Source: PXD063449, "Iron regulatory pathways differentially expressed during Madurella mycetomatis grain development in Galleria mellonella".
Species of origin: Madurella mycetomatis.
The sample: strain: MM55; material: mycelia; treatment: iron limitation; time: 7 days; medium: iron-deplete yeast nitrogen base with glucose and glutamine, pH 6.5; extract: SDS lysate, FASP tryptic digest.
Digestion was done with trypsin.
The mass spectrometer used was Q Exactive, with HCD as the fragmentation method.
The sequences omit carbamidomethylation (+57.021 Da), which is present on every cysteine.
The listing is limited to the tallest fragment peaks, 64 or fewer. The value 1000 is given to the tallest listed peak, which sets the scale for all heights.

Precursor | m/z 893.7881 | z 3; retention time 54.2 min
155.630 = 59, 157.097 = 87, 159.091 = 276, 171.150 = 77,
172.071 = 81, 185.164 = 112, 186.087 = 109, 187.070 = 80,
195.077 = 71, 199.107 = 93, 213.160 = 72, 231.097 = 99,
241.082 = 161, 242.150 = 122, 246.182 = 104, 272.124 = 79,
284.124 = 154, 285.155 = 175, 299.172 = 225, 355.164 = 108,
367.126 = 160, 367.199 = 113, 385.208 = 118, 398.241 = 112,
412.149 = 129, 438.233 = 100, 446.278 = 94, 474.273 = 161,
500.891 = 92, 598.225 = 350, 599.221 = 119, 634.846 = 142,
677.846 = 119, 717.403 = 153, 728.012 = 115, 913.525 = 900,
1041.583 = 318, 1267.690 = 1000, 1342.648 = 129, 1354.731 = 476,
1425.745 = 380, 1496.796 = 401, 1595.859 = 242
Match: EEGNWAIQGVVAASPEGAPVSRPMVK (prob. 90%)
PTMs: none
Chemical formula: C117H187N33O37S
Cleavages seen: 10 of 25
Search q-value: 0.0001
From protein: Probable aspartate--tRNA ligase, cytoplasmic (MMYC01_206512, A0A175VYV2)
Residues: 130-155
Species: Madurella mycetomatis
Precursor neutral mass: 2678.342 Da
Fragment matches:
246.182	y2
474.273	y4
717.403	y6
913.525	y8
1041.583	y10
1267.690	y12
1354.731	y13
1425.745	y14
1496.796	y15
1595.859	y16
241.082	b2-18
412.149	b4-18
598.225	b5-18
599.221	b5-17
231.097	a2
157.097	int. GV
172.071	int. GN
186.087	int. QG
187.070	int. EG
242.150	int. IQ
284.124	int. PEG
285.155	int. QGV
299.172	int. IQG
398.241	int. IQGV
159.091	W immonium